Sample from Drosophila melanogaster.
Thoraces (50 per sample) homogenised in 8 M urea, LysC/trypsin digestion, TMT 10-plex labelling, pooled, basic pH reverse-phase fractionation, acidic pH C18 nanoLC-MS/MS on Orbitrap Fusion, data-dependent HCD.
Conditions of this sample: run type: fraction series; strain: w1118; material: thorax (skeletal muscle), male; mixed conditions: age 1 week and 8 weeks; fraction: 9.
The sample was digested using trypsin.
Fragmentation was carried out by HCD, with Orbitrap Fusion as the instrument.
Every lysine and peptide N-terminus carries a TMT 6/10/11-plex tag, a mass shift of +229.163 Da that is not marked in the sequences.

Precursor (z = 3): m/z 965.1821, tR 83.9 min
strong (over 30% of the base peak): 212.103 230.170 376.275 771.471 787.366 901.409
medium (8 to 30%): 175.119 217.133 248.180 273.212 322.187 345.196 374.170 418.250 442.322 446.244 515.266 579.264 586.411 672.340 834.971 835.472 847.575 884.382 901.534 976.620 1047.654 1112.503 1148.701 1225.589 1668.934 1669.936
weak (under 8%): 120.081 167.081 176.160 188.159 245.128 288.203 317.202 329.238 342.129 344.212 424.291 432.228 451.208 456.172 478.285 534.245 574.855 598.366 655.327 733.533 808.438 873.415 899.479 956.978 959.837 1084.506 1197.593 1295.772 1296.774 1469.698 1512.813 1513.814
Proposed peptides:
1. DTPEDNPNIPFEFTAENKK 0.99
Modifications: only the fixed ones
Theoretical neutral mass: 2892.5114 Da
Precursor mass error: +4.5 ppm
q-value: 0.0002
From protein: GH08937p (ND-24, Q7JYN2)
Protein's organism: Drosophila melanogaster
Fragment matches: 230.170 -> cleaved tag | 787.366 -> b5+ | 901.409 -> b6+ | 376.275 -> y1+ | 212.103 -> int. NP | 835.472 -> y10++ iso1 | 446.244 -> b2+ | 1112.503 -> b8+ | 345.196 -> b1+ | 1669.936 -> y10+ iso1 | 834.971 -> y10++ | 1668.934 -> y10+ | 847.575 -> y3+ | 672.340 -> b4+ | 884.382 -> b6-NH3+ | 1047.654 -> y5+ | 418.250 -> a2+ | 374.170 -> int. PFE | 1148.701 -> y6+ | 976.620 -> y4+ | 1225.589 -> b9+ | 217.133 -> int. PF-CO | 245.128 -> int. PF | 1084.506 -> a8+ | 733.533 -> y2+ | 1296.774 -> y7+ iso1 | 1295.772 -> y7+ | 574.855 -> y6++ | 1469.698 -> b11+ | 120.081 -> immonium F | 424.291 -> y3++ | 1197.593 -> a9+ | 456.172 -> int. PEDN | 342.129 -> int. PED | 873.415 -> a6+ | 317.202 -> a1+